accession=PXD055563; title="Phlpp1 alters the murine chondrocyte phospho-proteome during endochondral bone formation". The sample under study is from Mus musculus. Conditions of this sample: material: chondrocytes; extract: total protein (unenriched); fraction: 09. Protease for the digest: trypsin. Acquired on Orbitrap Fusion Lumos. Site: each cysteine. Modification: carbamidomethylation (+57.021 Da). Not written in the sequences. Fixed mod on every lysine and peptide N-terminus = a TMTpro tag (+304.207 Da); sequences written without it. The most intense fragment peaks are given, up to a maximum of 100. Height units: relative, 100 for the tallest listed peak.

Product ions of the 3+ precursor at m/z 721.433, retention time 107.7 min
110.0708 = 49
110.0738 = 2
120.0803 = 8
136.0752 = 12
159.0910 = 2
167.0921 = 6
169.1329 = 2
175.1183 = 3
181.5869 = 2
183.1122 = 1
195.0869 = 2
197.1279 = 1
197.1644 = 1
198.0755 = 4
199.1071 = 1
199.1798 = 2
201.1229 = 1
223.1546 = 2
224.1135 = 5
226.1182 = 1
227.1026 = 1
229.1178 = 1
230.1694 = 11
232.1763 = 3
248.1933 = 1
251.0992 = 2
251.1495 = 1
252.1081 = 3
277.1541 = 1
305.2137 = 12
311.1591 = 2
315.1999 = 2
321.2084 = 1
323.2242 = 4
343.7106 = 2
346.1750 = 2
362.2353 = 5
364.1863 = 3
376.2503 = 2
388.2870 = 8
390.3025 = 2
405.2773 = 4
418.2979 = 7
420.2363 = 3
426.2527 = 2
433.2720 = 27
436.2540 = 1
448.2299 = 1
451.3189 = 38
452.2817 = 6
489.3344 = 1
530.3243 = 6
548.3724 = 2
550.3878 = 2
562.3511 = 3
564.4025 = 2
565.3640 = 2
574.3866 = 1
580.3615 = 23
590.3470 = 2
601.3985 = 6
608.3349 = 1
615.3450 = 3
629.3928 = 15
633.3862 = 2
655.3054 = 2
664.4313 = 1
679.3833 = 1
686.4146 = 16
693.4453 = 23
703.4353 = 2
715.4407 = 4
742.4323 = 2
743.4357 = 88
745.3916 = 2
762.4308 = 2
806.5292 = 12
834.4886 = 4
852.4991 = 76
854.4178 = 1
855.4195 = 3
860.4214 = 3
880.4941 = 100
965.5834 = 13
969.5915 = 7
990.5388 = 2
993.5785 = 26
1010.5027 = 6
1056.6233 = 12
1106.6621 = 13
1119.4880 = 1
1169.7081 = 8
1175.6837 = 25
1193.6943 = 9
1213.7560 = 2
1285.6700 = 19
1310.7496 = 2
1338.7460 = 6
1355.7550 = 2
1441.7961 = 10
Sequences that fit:
#1 GAPVGGHILSYLLEK - confident
Modified residues: only the fixed ones
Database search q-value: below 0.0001
Organism: Mus musculus
Neutral mass: 2161.277 Da
Residues whose order the peaks leave open: none
Fragment ions:
  110.07 immonium H
  136.08 immonium Y
  167.09 internal GH-CO
  169.13 internal PV-CO
  183.11 internal LS-H2O
  195.09 internal GH
  197.13 internal PV
  201.12 internal LS
  223.15 internal HI-CO
  251.15 internal HI
  252.11 internal GGH
  277.15 internal YL
  305.21 whole tag
  346.18 internal LSY-H2O
  362.24 b1
  364.19 internal LSY
  405.28 a2
  433.27 b2
  448.23 internal PVGGH
  451.32 y1
  530.32 b3
  562.35 y2-H2O
  580.36 y2
  601.40 a4
  629.39 b4
  633.39 y8-NH3++
  686.41 b5
  693.45 y3
  715.44 a6
  743.44 b6
  806.53 y4
  852.50 a7
  880.49 b7
  965.58 a8
  969.59 y5
  993.58 b8
  1056.62 y6
  1106.66 b9
  1169.71 y7
  1175.68 b10-H2O
  1193.69 b10
  1338.75 b11-H2O